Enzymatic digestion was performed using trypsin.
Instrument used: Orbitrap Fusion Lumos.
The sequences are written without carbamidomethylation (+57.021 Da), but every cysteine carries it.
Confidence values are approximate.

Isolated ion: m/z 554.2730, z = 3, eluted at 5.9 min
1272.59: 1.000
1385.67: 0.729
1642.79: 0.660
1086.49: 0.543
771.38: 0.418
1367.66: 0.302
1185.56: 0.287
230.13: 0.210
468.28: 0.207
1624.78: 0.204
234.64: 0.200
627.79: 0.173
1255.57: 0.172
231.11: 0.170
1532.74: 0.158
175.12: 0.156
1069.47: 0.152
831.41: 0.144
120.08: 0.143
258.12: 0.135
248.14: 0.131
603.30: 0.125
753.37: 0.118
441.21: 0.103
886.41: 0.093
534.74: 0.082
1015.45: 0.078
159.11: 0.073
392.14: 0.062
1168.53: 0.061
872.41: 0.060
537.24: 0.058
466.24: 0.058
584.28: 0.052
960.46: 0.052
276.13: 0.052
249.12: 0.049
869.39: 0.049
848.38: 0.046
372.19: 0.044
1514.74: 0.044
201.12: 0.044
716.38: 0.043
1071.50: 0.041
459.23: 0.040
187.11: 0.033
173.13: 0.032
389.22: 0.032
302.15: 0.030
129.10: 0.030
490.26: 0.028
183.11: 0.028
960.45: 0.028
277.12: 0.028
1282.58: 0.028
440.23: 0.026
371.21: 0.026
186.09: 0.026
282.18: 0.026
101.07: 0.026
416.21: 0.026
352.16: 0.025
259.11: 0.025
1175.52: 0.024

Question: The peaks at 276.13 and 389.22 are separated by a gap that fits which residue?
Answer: With a residue mass of 113.08, leucine or isoleucine (L/I) matches the gap of 113.09.

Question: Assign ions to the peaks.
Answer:
| m/z | ion |
|---|---|
| 175.12 | y1 +R |
| 468.28 | y3 +HR |
| 234.64 | y3²⁺ |
| 771.38 | y6 +TSD |
| 886.41 | y7 +D |
| 1015.45 | y8 +E |
| 1086.49 | y9 +A |
| 1185.56 | y10 +V |
| 1272.59 | y11 +S |
| 1385.67 | y12 +L |
| 1532.74 | y13 +F |
| 276.13 | b2 +QF |
| 389.22 | b3 +L |
| 753.37 | y6-H2O |
| 1069.47 | y9-NH3 |
| 534.74 | y9-H2O²⁺ |
| 1168.53 | y10-NH3 |
| 584.28 | y10-H2O²⁺ |
| 1255.57 | y11-NH3 |
| 627.79 | y11-H2O²⁺ |
| 1367.66 | y12-H2O |
| 1514.74 | y13-H2O |
| 258.12 | b2-H2O |
| 259.11 | b2-NH3 |
| 371.21 | b3-H2O |
| 372.19 | b3-NH3 |
| 459.23 | b4-NH3 |
| 872.41 | b8-H2O |
| 1175.52 | b11-H2O |
| 101.07 | a1 |
| 248.14 | a2 |
| 159.11 | SV-CO internal |
| 173.13 | LS-CO internal |
| 183.11 | LS-H2O internal |
| 187.11 | SV internal |
| 201.12 | LS internal |
| 120.08 | imm F |

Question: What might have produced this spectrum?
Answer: QFLSVAEDTSDHRR
Estimated confidence: 0.99
Could also be: nothing close

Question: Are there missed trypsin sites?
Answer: No cut occurred after R13, so the count is 1.

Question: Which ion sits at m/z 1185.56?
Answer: The ion y10 accounts for m/z 1185.56: the last 10 residues (VAEDTSDHRR), charge 1+.

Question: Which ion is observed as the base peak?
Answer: m/z 1272.59 represents y11, namely the last 11 residues (SVAEDTSDHRR), charge 1+.

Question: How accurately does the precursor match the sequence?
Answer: Error +0.4 ppm vs. calculated m/z 554.2728.